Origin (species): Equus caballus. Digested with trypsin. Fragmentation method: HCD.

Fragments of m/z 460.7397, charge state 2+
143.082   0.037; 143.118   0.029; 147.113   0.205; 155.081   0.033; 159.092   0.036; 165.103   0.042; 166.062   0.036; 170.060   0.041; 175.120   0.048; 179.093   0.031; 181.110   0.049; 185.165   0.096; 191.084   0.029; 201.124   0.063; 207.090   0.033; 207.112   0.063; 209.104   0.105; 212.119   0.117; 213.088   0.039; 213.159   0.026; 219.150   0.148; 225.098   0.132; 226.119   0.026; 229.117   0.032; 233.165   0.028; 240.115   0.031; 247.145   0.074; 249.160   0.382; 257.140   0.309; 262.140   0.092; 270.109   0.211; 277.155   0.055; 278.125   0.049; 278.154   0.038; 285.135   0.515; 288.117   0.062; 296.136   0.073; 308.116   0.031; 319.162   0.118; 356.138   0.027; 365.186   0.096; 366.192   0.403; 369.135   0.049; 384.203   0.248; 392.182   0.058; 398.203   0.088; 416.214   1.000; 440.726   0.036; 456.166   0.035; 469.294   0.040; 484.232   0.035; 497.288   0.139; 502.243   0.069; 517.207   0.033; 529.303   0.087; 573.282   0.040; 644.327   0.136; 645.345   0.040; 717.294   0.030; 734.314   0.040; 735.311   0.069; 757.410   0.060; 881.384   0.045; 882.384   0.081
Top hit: YLDIPGDK
Confidence: confident, 99%
Alternative assignments: n/a
Modified residues: none
Monoisotopic mass: 919.4651 Da
Mass error: -0.3 ppm
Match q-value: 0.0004
Order taken from the database: none
Peak identities: {"147.11": "y1", "249.16": "a2", "262.14": "y2", "270.11": "internal PGD", "277.16": "b2", "319.16": "y3", "392.18": "b3", "398.20": "y4-H2O", "416.21": "y4", "529.30": "y5", "644.33": "y6", "757.41": "y7"}
Probably mixed in: HFVIFC[Carbamidomethyl]AHSMK/3 at m/z 459.56, with y2 278.15, b2 285.14, y3 365.19, b3 384.20, b4 497.29, y4 502.24, y5 573.28